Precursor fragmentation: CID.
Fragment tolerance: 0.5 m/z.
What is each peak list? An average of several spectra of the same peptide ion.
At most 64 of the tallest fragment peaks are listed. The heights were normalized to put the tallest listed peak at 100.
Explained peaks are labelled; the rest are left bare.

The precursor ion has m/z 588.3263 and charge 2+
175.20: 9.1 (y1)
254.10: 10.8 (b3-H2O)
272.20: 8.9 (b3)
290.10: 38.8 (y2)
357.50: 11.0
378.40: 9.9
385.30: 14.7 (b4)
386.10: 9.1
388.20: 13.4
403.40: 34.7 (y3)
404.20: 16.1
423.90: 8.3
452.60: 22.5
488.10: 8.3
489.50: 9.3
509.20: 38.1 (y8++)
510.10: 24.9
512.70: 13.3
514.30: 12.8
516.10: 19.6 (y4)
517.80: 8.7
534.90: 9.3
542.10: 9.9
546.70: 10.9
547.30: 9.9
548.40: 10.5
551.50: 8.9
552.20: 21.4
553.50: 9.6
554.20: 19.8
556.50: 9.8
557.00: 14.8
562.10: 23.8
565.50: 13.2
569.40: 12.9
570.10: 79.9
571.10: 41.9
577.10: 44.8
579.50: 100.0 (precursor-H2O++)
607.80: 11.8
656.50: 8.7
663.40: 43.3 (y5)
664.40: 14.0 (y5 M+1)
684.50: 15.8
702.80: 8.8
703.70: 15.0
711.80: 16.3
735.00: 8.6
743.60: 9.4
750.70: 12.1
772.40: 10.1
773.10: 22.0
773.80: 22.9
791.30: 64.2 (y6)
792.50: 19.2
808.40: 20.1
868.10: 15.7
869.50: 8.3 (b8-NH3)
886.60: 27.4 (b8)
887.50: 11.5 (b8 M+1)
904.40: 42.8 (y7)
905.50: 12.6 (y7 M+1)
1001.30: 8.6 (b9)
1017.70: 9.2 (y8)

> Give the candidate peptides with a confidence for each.
ASILQM(ox)LLDR, probability 0.99

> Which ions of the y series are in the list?
y1, y2, y3, y4, y5, y6, y7 and y8.

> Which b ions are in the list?
b3, b4, b8 and b9.

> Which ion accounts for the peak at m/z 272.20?
At m/z 272.20 the ion is b3, which denotes the first 3 residues (ASI), charge 1+.